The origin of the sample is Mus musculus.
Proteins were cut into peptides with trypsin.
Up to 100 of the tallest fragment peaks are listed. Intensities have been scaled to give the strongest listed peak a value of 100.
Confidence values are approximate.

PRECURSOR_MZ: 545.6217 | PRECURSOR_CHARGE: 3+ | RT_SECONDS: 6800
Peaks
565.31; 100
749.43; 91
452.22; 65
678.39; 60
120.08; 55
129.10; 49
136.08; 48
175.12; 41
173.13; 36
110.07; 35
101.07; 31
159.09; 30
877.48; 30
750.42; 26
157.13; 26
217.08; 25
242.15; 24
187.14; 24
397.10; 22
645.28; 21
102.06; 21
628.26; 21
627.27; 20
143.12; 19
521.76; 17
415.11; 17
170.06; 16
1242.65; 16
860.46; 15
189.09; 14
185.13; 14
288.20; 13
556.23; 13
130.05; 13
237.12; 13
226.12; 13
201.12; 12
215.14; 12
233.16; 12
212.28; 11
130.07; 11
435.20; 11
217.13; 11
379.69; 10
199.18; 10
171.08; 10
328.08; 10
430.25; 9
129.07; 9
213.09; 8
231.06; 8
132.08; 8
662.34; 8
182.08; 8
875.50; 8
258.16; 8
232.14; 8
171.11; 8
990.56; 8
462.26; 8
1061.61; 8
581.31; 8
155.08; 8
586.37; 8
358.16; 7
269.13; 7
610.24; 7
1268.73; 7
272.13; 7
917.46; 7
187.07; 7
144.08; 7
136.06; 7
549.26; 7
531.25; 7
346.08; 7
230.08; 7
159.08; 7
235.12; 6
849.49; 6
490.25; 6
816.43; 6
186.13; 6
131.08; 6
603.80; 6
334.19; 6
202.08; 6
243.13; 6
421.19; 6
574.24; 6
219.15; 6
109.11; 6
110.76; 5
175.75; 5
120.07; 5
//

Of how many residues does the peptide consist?
Its length is 15 residues.

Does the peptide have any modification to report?
No modifications to list.

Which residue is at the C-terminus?
R, arginine.

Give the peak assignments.
- imm(Q), 101.07
- imm(Y), 136.08
- y1, 175.12
- a2, 189.09
- b2, 217.08
- y2-NH3, 272.13
- y3-NH3, 435.20
- y3, 452.22
- b6-H2O, 556.23
- y4, 565.31
- b6, 574.24
- b7-H2O, 627.27
- b7-NH3, 628.26
- b7, 645.28
- y5, 678.39
- y6, 749.43
- y7-NH3, 860.46
- y7, 877.48
- y8, 990.56
- y9, 1061.61

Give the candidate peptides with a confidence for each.
TDANTAALQAILYNR (0.99)

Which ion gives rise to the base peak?
The signal at m/z 565.31 corresponds to y4, namely the last 4 residues (LYNR), charge 1+.